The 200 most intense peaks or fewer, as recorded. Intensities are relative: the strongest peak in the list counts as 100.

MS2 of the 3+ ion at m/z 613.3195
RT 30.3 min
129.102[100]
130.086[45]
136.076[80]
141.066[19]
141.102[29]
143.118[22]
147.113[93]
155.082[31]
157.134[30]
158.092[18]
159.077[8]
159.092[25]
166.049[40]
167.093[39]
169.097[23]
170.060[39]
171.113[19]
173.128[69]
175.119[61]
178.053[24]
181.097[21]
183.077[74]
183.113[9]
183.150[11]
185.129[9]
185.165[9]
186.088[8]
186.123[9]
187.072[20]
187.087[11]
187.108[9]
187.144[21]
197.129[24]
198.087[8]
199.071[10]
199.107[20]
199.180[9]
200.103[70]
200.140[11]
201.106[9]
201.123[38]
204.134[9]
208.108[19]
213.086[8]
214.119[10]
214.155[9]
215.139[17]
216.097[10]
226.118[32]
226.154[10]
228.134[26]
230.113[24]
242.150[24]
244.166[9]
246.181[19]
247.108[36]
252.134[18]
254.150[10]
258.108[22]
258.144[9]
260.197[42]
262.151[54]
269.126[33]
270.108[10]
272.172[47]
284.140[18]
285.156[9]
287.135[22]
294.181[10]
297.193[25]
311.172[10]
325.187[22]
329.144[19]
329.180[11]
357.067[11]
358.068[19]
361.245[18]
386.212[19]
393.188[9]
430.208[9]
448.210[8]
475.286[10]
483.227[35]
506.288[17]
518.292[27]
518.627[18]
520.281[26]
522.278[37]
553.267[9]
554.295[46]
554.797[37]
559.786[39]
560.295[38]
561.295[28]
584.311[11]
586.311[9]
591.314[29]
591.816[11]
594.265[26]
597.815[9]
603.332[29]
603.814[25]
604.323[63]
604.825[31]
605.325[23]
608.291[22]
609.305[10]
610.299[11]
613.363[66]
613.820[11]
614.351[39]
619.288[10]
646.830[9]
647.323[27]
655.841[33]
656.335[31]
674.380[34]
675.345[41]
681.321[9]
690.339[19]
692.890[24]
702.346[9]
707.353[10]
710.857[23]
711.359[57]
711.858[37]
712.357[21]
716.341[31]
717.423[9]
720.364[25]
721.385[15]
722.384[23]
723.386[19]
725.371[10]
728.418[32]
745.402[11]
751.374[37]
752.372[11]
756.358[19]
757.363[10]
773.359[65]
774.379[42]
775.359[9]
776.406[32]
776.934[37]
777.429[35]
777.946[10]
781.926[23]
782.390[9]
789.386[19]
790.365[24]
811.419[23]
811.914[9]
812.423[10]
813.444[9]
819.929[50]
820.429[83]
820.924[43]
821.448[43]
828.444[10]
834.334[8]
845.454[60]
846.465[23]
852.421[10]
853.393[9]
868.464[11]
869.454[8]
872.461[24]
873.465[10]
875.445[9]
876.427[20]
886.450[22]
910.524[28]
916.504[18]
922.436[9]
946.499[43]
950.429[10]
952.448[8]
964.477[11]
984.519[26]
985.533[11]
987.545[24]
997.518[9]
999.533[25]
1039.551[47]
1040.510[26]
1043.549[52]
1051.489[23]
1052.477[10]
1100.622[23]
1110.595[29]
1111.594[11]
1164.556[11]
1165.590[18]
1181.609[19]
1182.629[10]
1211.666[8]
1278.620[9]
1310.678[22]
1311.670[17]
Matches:
1. AQSLQEAAH[Carbamidomethyl]QELNTLK (50%)
2. AQSLQEAAHQE[Carbamidomethyl]LNTLK (20%)
The doubt is over which residue is modified.
Neutral mass: 1836.937 Da
Assignments under the best match: 129.102: y1-H2O; 147.113: y1; 820.429: y14(2+) 13C; 183.077: b2-NH3; 200.103: b2; 711.359: y12-NH3(2+); 819.929: y14(2+); 1039.551: y8; 130.086: y1-NH3; 820.924: y14(2+) 13C2; 260.197: y2; 711.858: y12-NH3(2+) 13C; 269.126: b3-H2O; 655.841: y11(2+); 776.406: y13(2+); 591.314: y10(2+); 1110.595: y9; 647.323: y11-NH3(2+); 520.281: y8(2+); 710.857: y12-H2O(2+); 811.419: y14-NH3(2+); 287.135: b3; 1310.678: y11; 712.357: y12-NH3(2+) 13C2; 1181.609: y10; 329.144: internal QEA; 361.245: y3; 1311.670: y11 13C; 1111.594: y9 13C; 591.816: y10(2+) 13C; 329.180: internal QSL; 475.286: y4; 812.423: y14-NH3(2+) 13C2; 270.108: b3-NH3; 311.172: internal QSL-H2O; 828.444: y7-NH3; 201.106: b2 13C; 811.914: y14-NH3(2+) 13C; 875.445: y15-NH3(2+); 646.830: y11-H2O(2+); 717.423: y6

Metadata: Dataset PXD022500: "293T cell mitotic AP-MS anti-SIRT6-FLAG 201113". The sample was taken from Homo sapiens. Conditions of this sample: strain: HEK293T; material: cells; treatment: paclitaxel (mitotic arrest); time: mitosis; medium: DMEM with 10% fetal bovine serum; extract: anti-FLAG immunoprecipitation, in-gel digest. Digestion enzyme: trypsin. Note that the data were acquired on Q Exactive HF with HCD fragmentation.